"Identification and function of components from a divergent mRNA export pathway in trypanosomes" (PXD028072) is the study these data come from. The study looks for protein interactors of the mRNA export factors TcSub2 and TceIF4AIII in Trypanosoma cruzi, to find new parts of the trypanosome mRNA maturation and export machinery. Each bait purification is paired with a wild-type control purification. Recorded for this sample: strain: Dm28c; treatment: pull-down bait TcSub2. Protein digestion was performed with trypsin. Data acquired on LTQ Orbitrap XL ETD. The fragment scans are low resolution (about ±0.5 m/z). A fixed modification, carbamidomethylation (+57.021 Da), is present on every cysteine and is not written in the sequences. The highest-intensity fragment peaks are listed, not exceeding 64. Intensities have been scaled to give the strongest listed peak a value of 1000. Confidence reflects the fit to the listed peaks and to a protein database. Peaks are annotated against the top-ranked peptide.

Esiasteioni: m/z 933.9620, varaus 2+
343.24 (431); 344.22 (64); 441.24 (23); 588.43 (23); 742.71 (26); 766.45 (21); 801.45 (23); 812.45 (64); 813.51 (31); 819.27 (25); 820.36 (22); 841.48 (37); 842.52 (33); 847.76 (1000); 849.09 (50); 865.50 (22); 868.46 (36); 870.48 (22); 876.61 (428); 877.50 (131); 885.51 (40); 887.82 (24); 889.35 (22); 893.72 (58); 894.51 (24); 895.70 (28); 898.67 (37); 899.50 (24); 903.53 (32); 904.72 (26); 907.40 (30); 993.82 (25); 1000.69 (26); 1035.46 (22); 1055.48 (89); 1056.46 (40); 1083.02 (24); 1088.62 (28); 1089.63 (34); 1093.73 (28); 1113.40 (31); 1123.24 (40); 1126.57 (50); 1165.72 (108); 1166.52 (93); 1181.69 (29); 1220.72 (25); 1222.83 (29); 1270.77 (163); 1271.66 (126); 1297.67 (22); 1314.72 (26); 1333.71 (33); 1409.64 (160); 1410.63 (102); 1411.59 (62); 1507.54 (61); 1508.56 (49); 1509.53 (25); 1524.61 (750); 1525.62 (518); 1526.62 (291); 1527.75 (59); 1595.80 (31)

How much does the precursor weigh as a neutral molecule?
1865.909 Da [(m/z − 1.00728) × 2].

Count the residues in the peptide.
A total of 16 residues.

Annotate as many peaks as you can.
343.24 y3 | 441.24 y4-NH3 | 812.45 y8 | 813.51 y8 M+1 | 876.61 y15^2+ | 1055.48 b8 | 1056.46 b8 M+1 | 1088.62 y10 | 1126.57 b9 | 1333.71 y12 | 1409.64 b12 | 1410.63 b12 M+1 | 1524.61 b13 | 1525.62 b13 M+1 | 1595.80 y14

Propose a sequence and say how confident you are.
{"DRYVNMFEAGIIDPAR": "99%"}

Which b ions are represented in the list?
b8, b9, b12 and b13.